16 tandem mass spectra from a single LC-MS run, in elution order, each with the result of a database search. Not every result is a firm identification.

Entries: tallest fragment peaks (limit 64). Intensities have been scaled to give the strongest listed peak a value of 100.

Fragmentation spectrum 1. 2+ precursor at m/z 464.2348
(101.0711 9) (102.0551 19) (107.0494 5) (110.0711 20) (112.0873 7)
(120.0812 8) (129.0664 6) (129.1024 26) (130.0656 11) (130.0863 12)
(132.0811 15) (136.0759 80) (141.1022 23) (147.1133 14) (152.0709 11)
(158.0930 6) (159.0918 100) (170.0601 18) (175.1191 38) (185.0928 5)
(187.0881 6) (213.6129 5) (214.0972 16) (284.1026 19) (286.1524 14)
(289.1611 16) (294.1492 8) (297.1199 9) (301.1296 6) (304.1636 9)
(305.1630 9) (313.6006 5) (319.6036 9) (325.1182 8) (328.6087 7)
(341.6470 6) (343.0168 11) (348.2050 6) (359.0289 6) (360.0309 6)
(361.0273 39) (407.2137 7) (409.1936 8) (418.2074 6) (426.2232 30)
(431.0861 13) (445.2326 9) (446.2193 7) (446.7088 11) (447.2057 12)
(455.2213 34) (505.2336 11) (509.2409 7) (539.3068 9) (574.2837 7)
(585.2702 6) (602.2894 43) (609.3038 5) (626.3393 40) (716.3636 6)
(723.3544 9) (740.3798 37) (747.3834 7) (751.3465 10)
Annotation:
mz,ion
110.0711,immonium H
112.0873,immonium R-NH3
158.0930,y1-NH3
159.0918,immonium W
175.1191,y1
284.1026,b2-NH3
289.1611,y2
301.1296,b2
305.1630,y5-NH3++
409.1936,y3-NH3
426.2232,y3
455.2213,precursor-NH3++
539.3068,y4
609.3038,y5-NH3
626.3393,y5
723.3544,y6-NH3
740.3798,y6
Peptide: WNSIHNR as its M+1 isotope
Reliability: secure
Mods: none

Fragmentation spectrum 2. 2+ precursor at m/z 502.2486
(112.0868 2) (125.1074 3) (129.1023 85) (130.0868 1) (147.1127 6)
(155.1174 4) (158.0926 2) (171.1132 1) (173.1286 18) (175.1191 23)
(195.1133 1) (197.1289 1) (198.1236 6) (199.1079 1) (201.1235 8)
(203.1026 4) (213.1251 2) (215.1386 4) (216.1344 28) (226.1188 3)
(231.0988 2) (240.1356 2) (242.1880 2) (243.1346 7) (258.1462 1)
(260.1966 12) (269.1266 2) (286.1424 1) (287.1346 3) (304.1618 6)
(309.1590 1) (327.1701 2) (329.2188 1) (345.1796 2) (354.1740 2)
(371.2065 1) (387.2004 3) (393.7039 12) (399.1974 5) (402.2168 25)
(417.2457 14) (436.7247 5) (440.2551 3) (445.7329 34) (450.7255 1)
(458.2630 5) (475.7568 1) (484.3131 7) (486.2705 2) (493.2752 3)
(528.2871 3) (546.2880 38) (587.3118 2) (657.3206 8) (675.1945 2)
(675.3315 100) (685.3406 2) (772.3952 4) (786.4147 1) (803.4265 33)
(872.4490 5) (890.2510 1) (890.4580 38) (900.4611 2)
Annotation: -
Peptide: no confident match

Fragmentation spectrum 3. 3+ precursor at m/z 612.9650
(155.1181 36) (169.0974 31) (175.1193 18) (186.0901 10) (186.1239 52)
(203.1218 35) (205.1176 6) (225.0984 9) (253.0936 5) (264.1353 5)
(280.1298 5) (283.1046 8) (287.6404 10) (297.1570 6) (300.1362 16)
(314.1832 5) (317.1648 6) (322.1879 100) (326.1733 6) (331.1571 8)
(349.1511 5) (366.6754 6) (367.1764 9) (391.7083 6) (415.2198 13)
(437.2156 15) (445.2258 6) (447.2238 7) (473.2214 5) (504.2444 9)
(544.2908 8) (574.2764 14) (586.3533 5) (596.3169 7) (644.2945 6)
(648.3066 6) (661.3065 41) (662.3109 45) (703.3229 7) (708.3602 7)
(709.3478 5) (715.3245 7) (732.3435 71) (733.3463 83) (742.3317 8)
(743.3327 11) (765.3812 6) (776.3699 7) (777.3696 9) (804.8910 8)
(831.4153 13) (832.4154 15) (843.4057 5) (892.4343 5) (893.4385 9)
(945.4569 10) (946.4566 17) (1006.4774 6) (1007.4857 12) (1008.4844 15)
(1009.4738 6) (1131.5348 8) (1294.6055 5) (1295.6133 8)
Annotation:
mz,ion
175.1193,y1
203.1218,a2
264.1353,b4-NH3++
287.6404,y4++
322.1879,y2
331.1571,y5++
349.1511,QYG internal
366.6754,y6++
437.2156,y3
445.2258,MK[Carbamidomethyl]Q internal
544.2908,b4
574.2764,y4
661.3065,y5
732.3435,y6
831.4153,y7
892.4343,b7
945.4569,y8
1006.4774,b8
Peptide: VMK[Carbamidomethyl]QYGQNVASHDFR
Reliability: uncertain
Runners-up: [Carbamidomethyl]-VMKQYGQNVASHDFR [outside chance]
The fragments leave the site open.

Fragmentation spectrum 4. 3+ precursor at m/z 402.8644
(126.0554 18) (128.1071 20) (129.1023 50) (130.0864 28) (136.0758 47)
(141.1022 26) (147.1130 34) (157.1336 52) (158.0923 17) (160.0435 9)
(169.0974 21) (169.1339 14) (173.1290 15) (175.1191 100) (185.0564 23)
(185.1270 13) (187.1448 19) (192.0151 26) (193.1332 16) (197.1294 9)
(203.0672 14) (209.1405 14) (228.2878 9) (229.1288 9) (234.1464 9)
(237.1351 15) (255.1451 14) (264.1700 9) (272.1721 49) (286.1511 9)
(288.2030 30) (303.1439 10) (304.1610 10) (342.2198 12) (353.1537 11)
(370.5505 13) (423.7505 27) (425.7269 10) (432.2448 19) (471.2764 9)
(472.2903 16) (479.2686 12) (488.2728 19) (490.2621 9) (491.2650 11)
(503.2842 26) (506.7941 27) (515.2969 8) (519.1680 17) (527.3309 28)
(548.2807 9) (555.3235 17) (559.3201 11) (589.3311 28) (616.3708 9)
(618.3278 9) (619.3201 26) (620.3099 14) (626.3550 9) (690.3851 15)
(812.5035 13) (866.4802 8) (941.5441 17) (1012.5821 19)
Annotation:
mz,ion
136.0758,immonium Y
158.0923,y1-NH3
175.1191,y1
193.1332,y3++
255.1451,y2-NH3
272.1721,y2
353.1537,b3
472.2903,y4
559.3201,y5
Peptide: NTHMYSSLPR as its M+1 isotope
Reliability: secure
Mods: none

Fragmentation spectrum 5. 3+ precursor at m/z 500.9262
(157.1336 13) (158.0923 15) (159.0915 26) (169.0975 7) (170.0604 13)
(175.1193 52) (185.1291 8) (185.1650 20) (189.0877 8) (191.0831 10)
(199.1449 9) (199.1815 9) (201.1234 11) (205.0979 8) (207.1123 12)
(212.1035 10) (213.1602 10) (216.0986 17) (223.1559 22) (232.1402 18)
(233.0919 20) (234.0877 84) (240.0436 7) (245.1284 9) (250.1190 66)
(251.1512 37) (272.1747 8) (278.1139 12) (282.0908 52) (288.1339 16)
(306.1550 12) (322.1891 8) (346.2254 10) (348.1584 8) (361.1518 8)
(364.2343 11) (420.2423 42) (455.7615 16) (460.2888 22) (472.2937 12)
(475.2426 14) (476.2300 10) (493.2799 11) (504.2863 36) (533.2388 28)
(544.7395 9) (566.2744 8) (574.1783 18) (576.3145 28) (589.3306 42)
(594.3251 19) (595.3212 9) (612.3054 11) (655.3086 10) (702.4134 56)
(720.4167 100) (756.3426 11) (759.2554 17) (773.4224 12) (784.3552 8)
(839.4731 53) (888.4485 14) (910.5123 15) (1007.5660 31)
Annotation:
mz,ion
158.0923,y1-NH3
175.1193,y1
250.1190,a2
278.1139,b2
306.1550,PAH internal
322.1891,AHL internal
361.1518,b3-H2O
420.2423,y7++
455.7615,y8++
460.2888,y4
504.2863,y9++
589.3306,y5
702.4134,y6
839.4731,y7
910.5123,y8
1007.5660,y9
Peptide: NYTNPAHLETIAR as its M+1 isotope
Reliability: secure
Mods: none

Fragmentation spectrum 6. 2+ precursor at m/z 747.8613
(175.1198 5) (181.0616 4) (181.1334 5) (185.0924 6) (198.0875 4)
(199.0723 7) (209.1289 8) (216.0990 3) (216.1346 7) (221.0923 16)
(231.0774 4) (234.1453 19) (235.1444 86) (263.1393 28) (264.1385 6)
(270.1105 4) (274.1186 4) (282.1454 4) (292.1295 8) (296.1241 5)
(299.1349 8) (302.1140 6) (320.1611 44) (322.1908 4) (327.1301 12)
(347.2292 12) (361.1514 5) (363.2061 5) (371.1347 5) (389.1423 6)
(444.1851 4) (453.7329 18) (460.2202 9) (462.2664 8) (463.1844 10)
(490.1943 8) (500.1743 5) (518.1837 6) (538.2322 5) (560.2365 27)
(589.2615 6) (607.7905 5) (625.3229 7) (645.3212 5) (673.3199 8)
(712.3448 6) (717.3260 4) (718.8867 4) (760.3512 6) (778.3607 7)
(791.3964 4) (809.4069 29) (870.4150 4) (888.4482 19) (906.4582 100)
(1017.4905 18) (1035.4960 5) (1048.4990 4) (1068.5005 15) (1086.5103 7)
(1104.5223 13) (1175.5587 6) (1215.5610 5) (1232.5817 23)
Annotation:
mz,ion
181.0616,S[Dehydrated]E-H2O internal
185.0924,PS internal
198.0875,GAS[Dehydrated] internal
199.0723,S[Dehydrated]E internal
216.1346,y2-H2O
221.0923,YG internal
234.1453,y2
235.1444,a2
263.1393,b2
270.1105,AS[Dehydrated]E internal
282.1454,PPS internal
292.1295,YGA internal
296.1241,S[Dehydrated]EP internal
320.1611,b3
327.1301,GAS[Dehydrated]E internal
347.2292,y3
361.1514,YGAS[Dehydrated] internal
453.7329,y8++
460.2202,b5
463.1844,PSYD internal
560.2365,PPSYD internal
589.2615,b6
607.7905,y12-H2O++
625.3229,y5
673.3199,PPSYDL internal
791.3964,y7-H2O
809.4069,y7
888.4482,y8-H2O
906.4582,y8
1017.4905,y9-H2O
1035.4960,y9
1086.5103,y10-H2O
1104.5223,y10
1175.5587,y11
1215.5610,y12-NH3
1232.5817,y12
Peptide: VYGAS[Dehydrated]EPPSYDLSK
Reliability: favoured
Runners-up: VYGASE[Dehydrated]PPSYDLSK [outside chance]
The fragments leave the site open.

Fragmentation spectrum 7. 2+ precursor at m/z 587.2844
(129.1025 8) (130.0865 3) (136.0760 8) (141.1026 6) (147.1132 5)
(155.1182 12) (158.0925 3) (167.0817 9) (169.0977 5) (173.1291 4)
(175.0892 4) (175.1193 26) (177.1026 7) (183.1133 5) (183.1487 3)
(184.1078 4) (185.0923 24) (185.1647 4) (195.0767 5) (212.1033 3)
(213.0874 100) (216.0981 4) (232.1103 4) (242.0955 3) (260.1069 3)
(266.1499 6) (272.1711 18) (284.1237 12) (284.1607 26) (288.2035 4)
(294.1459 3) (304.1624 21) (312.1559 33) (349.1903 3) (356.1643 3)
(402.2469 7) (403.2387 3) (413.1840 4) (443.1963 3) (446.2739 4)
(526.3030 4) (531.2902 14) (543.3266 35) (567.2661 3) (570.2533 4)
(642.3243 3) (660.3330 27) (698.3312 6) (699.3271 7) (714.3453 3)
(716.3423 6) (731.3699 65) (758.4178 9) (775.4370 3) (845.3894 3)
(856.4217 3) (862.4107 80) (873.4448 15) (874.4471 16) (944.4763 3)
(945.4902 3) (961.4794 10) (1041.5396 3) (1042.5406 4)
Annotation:
mz,ion
158.0925,y1-NH3
175.1193,y1
185.0923,a2
195.0767,b2-H2O
213.0874,b2
284.1607,a3
288.2035,y2
294.1459,b3-H2O
312.1559,b3
402.2469,y3
443.1963,b4
531.2902,y4
642.3243,y5-H2O
660.3330,y5
714.3453,y6-NH3
731.3699,y6
845.3894,y7-NH3
862.4107,y7
961.4794,y8
Peptide: [Delta:H(2)C(2)]-EGVMAEENLR
Reliability: probable
Mods: an acetaldehyde adduct on the N-terminus

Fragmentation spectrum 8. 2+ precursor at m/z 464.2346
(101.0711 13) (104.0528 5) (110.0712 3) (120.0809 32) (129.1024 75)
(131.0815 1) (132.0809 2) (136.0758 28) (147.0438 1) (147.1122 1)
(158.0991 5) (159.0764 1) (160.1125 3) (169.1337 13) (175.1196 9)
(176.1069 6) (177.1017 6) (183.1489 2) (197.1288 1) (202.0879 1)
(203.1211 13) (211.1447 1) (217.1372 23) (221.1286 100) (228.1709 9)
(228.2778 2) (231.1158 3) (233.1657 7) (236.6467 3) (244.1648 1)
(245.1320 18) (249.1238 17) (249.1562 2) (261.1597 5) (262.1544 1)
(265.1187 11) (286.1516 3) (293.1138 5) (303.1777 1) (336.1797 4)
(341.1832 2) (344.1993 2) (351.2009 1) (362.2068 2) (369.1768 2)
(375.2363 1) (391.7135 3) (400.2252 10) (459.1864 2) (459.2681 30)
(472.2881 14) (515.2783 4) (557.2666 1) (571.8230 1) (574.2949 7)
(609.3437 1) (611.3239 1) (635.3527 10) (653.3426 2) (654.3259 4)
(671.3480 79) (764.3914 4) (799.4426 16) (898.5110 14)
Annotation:
mz,ion
136.0758,immonium Y
175.1196,y1
236.6467,y4++
262.1544,y2
265.1187,a2
293.1138,b2
375.2363,y3
472.2881,y4
635.3527,y5
764.3914,y6
Peptide: YEYPLSR
Reliability: probable
Mods: none

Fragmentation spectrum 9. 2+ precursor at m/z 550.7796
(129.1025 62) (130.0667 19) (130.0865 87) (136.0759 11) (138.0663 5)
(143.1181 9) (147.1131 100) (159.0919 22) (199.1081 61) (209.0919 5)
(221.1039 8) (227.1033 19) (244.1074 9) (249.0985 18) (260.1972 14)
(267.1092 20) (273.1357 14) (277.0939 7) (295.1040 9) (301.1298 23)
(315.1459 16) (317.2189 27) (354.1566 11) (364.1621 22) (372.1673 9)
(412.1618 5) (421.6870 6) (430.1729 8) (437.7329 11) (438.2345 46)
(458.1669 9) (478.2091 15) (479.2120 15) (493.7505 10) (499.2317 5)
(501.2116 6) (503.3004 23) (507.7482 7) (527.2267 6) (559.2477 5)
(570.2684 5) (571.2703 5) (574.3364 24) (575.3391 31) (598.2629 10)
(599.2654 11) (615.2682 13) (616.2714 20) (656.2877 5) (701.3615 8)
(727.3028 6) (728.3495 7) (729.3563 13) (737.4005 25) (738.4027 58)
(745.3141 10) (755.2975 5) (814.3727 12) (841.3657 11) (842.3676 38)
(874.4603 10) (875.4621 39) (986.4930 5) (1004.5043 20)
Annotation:
mz,ion
129.1025,y1-H2O
130.0865,y1-NH3
136.0759,immonium Y
147.1131,y1
159.0919,immonium W
199.1081,a2
209.0919,b2-H2O
227.1033,b2
244.1074,WG internal
249.0985,EH-H2O internal
260.1972,y2
267.1092,EH internal
273.1357,HY-CO internal
301.1298,HY internal
315.1459,AWG internal
317.2189,y3
364.1621,b3
372.1673,HYA internal
412.1618,EHY-H2O internal
430.1729,EHY internal
437.7329,y7++
478.2091,YAWG internal
499.2317,a4
501.2116,EHYA internal
503.3004,y4
527.2267,b4
570.2684,a5
574.3364,y5
598.2629,b5
737.4005,y6
841.3657,b7
874.4603,y7
Peptide: PEHYAWGIK
Reliability: secure
Mods: none

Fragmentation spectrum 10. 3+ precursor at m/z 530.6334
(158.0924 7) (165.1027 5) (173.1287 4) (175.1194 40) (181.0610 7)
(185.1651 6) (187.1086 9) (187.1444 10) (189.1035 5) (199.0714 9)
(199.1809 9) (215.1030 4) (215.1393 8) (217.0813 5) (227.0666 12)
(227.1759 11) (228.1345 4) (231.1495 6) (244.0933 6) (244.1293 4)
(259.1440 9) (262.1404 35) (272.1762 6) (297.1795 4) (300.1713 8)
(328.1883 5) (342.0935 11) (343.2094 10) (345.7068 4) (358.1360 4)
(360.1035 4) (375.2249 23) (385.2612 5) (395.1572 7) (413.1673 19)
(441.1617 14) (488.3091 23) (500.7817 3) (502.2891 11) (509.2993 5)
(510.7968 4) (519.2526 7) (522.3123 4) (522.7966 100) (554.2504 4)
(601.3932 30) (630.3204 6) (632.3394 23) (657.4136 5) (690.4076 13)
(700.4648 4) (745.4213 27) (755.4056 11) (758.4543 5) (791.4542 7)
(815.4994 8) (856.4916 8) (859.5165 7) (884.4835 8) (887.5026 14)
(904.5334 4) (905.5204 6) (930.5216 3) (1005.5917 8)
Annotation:
mz,ion
158.0924,y1-NH3
175.1194,y1
228.1345,b2
297.1795,y5++
343.2094,y3
345.7068,y6++
690.4076,y6
791.4542,y7
904.5334,y8
1005.5917,y9
Peptide: INDQITITPHIPAR as its M+1 isotope
Reliability: secure
Mods: none

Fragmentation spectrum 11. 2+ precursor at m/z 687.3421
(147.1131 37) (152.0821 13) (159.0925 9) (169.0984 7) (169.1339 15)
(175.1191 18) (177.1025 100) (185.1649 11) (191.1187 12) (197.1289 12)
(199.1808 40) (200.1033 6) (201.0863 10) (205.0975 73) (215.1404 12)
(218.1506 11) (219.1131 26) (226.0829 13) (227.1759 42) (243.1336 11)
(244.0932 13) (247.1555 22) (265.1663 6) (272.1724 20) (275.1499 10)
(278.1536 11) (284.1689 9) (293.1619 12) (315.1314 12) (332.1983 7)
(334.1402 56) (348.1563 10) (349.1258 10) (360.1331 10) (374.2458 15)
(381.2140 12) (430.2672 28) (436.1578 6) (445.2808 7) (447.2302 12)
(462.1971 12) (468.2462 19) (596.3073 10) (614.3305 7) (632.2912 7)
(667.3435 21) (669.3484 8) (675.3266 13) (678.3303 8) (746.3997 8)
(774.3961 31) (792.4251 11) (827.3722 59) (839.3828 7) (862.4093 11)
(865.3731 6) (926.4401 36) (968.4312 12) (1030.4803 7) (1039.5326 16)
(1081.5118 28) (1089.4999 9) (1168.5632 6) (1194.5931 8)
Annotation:
mz,ion
147.1131,y1
177.1025,a2
200.1033,AQ internal
205.0975,b2
215.1404,EL-CO internal
218.1506,y2
243.1336,EL internal
334.1402,b3
360.1331,C[Carbamidomethyl]AQ internal
381.2140,y3
468.2462,y4
596.3073,y5
667.3435,y6
827.3722,y7
926.4401,y8
1039.5326,y9
1168.5632,y10
Peptide: GFELVC[Carbamidomethyl]AQSYAK as its M+1 isotope
Reliability: probable
Mods: carbamidomethylation on C6

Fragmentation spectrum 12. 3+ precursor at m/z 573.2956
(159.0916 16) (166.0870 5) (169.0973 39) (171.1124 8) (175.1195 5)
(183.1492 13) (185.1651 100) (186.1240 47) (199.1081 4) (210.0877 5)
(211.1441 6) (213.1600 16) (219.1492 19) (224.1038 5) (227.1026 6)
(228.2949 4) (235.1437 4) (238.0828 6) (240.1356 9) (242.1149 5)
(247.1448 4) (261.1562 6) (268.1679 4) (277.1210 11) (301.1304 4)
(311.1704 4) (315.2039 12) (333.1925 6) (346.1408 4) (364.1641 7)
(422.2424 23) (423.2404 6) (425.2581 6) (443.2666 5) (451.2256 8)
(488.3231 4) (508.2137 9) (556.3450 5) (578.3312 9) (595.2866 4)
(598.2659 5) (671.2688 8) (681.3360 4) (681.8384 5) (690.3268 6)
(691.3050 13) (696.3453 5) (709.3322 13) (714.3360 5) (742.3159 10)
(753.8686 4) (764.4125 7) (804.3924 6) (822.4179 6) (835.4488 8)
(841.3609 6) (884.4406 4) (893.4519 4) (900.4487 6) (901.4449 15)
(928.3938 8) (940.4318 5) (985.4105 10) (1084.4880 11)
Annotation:
mz,ion
159.0916,immonium W
166.0870,y1
185.1651,a2
213.1600,b2
224.1038,GSP-H2O internal
242.1149,GSP internal
261.1562,y4++
364.1641,PEH internal
422.2424,y3
578.3312,y5
598.2659,PEHYA internal
681.3360,y11++
681.8384,y11++ isotope
764.4125,y6
835.4488,y7
Peptide: VIGSPEHYAWGVK[Carbamidomethyl]AF
Reliability: favoured

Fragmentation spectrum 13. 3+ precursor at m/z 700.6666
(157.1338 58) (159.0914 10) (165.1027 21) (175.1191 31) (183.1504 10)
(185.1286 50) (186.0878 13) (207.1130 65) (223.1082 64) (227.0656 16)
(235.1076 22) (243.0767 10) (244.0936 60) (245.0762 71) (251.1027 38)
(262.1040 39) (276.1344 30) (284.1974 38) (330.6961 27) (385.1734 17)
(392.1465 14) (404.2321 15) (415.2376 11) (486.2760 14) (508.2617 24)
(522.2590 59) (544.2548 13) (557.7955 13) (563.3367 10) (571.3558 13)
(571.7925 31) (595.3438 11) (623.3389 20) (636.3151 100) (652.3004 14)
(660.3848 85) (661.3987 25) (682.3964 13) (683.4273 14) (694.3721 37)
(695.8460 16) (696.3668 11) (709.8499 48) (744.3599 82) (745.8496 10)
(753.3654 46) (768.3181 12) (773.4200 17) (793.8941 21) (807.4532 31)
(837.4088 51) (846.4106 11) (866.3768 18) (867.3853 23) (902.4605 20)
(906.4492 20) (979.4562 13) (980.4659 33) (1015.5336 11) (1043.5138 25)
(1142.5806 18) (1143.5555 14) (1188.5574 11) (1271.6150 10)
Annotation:
mz,ion
157.1338,a2
185.1286,b2
207.1130,FS-CO internal
235.1076,FS internal
244.0936,y2-H2O
245.0762,y2-NH3
262.1040,y2
276.1344,FQ internal
284.1974,b3
392.1465,y3-NH3
415.2376,b4
486.2760,b5
522.2590,b10++
571.7925,b11++
595.3438,a6
623.3389,b6
636.3151,b12++
694.3721,b7
709.8499,b13++
744.3599,b14-H2O++
753.3654,b14++
773.4200,b8-H2O
793.8941,b15-H2O++
837.4088,b16-H2O++
846.4106,b16++
906.4492,b9
1043.5138,b10
1142.5806,b11
1271.6150,b12
Peptide: AIVMAHAPDHVEFSVSFQD
Reliability: secure
Mods: none

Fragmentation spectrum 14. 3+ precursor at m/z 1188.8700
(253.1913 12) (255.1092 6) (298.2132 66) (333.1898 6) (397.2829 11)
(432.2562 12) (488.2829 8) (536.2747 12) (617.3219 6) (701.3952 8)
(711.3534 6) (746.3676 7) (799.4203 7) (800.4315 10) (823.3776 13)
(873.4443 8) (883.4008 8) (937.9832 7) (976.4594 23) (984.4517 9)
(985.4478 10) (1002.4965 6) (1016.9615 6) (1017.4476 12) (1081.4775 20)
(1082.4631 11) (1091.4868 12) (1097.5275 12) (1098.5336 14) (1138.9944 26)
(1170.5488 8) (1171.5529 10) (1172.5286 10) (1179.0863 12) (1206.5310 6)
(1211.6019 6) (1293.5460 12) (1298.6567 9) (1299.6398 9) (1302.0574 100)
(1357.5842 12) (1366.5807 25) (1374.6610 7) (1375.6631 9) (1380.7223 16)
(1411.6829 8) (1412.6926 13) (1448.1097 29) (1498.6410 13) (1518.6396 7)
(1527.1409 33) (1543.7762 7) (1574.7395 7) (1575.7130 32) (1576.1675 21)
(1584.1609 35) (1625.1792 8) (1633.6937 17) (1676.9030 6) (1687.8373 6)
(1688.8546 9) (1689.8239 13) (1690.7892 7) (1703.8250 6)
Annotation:
mz,ion
298.2132,b3
397.2829,b4
488.2829,y4
617.3219,y5
746.3676,y6
823.3776,y13++
976.4594,y8
1016.9615,y16++
1081.4775,y17++
1091.4868,y9
1138.9944,y18++
1170.5488,b20-H2O++
1293.5460,y21-NH3++
1302.0574,y21++
1357.5842,y22-H2O++
1366.5807,y22++
1448.1097,y23++
1498.6410,y24++
1518.6396,y25-NH3++
1527.1409,y25++
1584.1609,y26++
1625.1792,y27-NH3++
1633.6937,y27++
Peptide: ALIVNGTYEPNDDEC[Carbamidomethyl]LNPWRDDTEEEELAR as its M+1 isotope
Reliability: secure
Mods: carbamidomethylation on C15

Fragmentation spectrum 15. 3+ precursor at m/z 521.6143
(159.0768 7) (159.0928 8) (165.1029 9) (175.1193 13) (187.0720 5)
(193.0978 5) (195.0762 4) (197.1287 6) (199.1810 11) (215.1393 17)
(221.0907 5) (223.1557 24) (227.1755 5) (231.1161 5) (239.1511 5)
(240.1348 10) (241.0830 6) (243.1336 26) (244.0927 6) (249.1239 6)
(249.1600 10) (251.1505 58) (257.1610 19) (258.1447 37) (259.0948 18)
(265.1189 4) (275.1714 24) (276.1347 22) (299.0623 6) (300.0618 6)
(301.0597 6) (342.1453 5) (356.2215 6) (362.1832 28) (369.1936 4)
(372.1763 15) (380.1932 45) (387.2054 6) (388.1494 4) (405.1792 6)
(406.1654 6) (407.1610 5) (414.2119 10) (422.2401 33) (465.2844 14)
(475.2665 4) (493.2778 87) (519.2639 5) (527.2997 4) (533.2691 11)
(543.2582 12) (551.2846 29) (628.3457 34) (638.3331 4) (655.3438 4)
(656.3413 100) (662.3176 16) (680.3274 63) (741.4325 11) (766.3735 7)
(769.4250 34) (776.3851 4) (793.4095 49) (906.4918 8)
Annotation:
mz,ion
199.1810,LL-CO internal
215.1393,LE-CO internal
223.1557,a2
227.1755,LL internal
241.0830,EE-H2O internal
243.1336,LE internal
251.1505,b2
257.1610,y2-H2O
258.1447,y2-NH3
259.0948,EE internal
275.1714,y2
276.1347,FQ internal
362.1832,b3-H2O
372.1763,LEE internal
380.1932,b3
405.1792,EFQ internal
422.2401,y3
465.2844,a4
475.2665,b4-H2O
493.2778,b4
533.2691,y4-H2O
551.2846,y4
628.3457,a5
638.3331,b5-H2O
656.3413,b5
662.3176,y5-H2O
680.3274,y5
741.4325,a6
769.4250,b6
776.3851,y6-NH3
793.4095,y6
906.4918,y7
Peptide: HLELYLLEEFQK as its M+1 isotope
Reliability: secure
Mods: none

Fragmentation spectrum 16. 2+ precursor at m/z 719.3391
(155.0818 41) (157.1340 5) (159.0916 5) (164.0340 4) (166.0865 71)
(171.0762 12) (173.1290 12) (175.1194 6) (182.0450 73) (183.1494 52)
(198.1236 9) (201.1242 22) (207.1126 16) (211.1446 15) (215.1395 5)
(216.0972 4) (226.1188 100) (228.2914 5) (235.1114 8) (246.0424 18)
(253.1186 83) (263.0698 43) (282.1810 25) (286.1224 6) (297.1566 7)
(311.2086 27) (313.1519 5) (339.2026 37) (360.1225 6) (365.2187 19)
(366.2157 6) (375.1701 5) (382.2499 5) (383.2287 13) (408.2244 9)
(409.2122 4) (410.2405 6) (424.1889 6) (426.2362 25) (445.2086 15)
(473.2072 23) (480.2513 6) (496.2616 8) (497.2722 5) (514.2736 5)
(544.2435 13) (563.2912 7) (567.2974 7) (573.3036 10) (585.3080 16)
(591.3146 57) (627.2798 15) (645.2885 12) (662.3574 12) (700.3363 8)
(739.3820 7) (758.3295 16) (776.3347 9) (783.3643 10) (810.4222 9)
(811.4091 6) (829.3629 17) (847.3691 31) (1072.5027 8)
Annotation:
mz,ion
166.0865,y1
226.1188,APG internal
253.1186,y2
263.0698,b2
282.1810,PIA internal
297.1566,APGA internal
339.2026,PGAL internal
360.1225,b3
375.1701,ATMA internal
383.2287,PIAT internal
426.2362,PGALS internal
445.2086,a4
473.2072,b4
514.2736,PIATM internal
544.2435,b5
573.3036,y6-H2O
585.3080,PIATMA internal
591.3146,y6
627.2798,b6-H2O
645.2885,b6
662.3574,y7
758.3295,b7-H2O
776.3347,b7
829.3629,b8-H2O
847.3691,b8
Peptide: DM[Oxidation]PIATMAPGALSF
Reliability: secure
Mods: oxidation on M2

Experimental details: Species of origin: Bombyx mori. The sample: material: whole animal; time: egg, freshly laid (white); stage: egg. The protease here was trypsin. These are HCD spectra acquired on Orbitrap Exploris 480.